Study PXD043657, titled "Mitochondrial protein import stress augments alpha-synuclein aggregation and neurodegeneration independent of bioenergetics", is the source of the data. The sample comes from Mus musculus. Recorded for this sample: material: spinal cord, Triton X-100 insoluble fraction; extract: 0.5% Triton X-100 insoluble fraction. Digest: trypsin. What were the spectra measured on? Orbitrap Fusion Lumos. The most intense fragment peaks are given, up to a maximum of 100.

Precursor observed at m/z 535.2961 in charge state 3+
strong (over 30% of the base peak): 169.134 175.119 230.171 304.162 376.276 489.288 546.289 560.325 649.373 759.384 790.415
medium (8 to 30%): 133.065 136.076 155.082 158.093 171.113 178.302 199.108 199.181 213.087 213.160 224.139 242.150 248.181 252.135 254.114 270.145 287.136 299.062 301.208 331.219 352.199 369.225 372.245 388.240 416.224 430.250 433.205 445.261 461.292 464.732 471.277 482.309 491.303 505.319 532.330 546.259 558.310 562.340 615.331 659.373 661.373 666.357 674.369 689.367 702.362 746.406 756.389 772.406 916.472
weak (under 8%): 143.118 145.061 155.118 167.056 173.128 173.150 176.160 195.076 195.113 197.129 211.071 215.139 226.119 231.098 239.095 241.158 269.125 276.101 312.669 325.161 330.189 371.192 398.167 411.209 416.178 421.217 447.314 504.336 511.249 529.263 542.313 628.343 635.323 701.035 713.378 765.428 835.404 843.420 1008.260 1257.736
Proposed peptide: [+229.1629]-AEQGSGPVSGEK[+229.1629] (prob. 99%)
Monoisotopic mass: 1602.8619 Da | Error: +2.8 ppm | Intensity explained: 22% | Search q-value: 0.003 | Protein: Collagen alpha-3(VI) chain (Col6a3, E9PWQ3) | Protein positions: 1014-1025 | Species: Mus musculus | Residues whose order the peaks leave open: P7-V8
Annotation:
230.171: cleaved tag
301.208: b(1)
376.276: y(1)
430.250: b(2)
505.319: y(2)
558.310: b(3)
562.340: y(3)
615.331: b(4)
649.373: y(4)
674.369: a(5)
702.362: b(5)
759.384: b(6)